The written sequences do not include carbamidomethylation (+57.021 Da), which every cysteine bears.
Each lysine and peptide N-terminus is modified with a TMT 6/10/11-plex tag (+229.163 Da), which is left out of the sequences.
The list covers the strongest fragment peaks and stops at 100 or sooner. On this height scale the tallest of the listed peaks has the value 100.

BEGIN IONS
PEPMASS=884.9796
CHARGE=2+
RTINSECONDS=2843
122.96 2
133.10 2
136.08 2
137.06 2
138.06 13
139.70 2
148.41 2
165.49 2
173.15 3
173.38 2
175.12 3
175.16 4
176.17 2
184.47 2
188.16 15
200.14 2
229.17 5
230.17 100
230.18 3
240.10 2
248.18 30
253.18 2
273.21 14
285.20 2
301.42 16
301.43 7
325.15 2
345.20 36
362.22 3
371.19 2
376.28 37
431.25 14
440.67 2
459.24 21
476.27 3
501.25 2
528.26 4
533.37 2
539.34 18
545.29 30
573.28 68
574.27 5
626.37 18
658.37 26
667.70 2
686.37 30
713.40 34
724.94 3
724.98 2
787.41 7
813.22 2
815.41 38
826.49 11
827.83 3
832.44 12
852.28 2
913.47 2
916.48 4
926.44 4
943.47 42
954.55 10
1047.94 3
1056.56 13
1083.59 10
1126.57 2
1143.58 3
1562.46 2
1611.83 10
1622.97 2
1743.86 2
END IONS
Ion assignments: 376.28 -> y1 +K, 539.34 -> y2 +Y, 626.37 -> y3 +S, 713.40 -> y4 +S, 826.49 -> y5 +I, 954.55 -> y6 +Q, 1083.59 -> y7 +E, 345.20 -> b1 +D, 459.24 -> b2 +N, 573.28 -> b3 +N, 686.37 -> b4 +I, 815.41 -> b5 +E, 943.47 -> b6 +Q, 1056.56 -> b7 +I, 1143.58 -> b8 +S, 926.44 -> b6-17, 431.25 -> a2, 545.29 -> a3, 658.37 -> a4, 787.41 -> a5, 371.19 -> int(IEQ), 136.08 -> imm Y, 230.17 -> tag ion
Peptide matches:
1. DNNIEQISSYK, 99%
Modifications: only the fixed ones
Chemical formula: C71[13C]8H127N17[15N]2O26
Share of listed intensity explained: 73%
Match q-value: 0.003
Protein: Keratin, type I cytoskeletal 10 (KRT10, P13645)
Protein positions: 352-362
Protein's organism: Homo sapiens
Termini: one end was not made by the enzyme
Order not fixed by the main ion series: none

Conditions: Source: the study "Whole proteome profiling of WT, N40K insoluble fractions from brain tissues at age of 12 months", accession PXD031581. The sample originates from Mus musculus. Recorded for this sample: run type: fraction series; material: hippocampus; time: 12 months of age; extract: RIPA-insoluble fraction (8 M urea, 2% SDS); tmt mix: wild type and N40K transgenic; fraction: 35. Enzyme: trypsin. Acquired on Q Exactive HF with HCD.